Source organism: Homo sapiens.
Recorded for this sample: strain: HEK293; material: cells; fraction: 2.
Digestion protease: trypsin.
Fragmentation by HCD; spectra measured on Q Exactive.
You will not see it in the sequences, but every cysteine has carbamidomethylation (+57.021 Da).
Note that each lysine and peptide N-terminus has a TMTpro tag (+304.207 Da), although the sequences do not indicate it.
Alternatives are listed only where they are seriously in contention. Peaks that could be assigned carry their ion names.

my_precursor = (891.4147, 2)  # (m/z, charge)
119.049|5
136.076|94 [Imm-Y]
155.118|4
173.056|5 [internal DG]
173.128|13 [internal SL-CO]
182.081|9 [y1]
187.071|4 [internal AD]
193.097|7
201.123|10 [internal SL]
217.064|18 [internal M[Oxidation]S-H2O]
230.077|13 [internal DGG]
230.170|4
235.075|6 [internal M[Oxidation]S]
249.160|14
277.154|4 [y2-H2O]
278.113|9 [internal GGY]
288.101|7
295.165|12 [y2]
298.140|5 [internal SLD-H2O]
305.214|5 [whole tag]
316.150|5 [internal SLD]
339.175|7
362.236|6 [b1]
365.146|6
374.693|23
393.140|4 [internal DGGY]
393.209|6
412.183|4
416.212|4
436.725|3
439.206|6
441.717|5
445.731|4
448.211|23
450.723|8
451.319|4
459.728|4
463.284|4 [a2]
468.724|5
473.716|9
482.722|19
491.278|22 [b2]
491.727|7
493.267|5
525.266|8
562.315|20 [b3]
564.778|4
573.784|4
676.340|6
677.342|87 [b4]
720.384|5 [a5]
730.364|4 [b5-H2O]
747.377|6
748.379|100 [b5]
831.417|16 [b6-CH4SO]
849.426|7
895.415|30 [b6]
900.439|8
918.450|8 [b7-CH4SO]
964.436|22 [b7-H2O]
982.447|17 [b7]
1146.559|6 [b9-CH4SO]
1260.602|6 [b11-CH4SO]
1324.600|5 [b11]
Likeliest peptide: GEADAM[Oxidation]SLDGGYLY (0.99)
PTMs: oxidation on M6 | Mass error: -0.1 ppm | Intensity explained: 71% | Cleavages seen: 10 of 13 | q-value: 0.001 | Protein match: Serotransferrin (TF, Q29443) | Measured neutral mass: 1780.815 Da